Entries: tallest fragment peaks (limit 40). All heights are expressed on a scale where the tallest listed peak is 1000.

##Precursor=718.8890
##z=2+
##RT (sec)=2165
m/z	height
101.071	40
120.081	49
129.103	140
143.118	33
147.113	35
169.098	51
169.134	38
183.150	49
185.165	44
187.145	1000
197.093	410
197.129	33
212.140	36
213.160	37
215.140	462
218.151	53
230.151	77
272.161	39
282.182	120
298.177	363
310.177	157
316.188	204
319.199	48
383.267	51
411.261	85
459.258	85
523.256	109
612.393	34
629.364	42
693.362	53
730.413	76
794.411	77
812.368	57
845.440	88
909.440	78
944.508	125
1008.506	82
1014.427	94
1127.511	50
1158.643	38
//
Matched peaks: {"internal IV-28": 185.165, "a2": 187.145, "b2-18": 197.129, "internal TK-18": 212.140, "internal IV": 213.160, "b2": 215.140, "y2": 218.151, "internal TK": 230.151, "internal TGI": 272.161, "b3-18": 298.177, "b3": 316.188, "y3": 319.199, "b4-18": 411.261, "y5-64": 459.258, "y5": 523.256, "y7-64": 629.364, "y7": 693.362, "y8-64": 730.413, "y8": 794.411, "y9-64": 845.440, "y9": 909.440, "y10-64": 944.508, "y10": 1008.506, "y12-64": 1158.643}
Peptide matches: {"TLTIVDTGIGM[+15.9949]TKA": 0.50, "TLTLVDTGIGM[+15.9949]TKA": 0.50}
I/L variants: identical fragment masses.

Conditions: Species: Homo sapiens. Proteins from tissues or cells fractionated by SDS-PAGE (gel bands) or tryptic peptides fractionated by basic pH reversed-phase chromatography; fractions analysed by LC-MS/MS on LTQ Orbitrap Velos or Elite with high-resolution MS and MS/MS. Sample conditions: clinical group: histologically normal; time: adult; material: B cells; extract: basic reversed-phase peptide fractionation; method: basic reversed-phase fractionation, LTQ Orbitrap Velos; fraction: 01. The fragments were produced by HCD.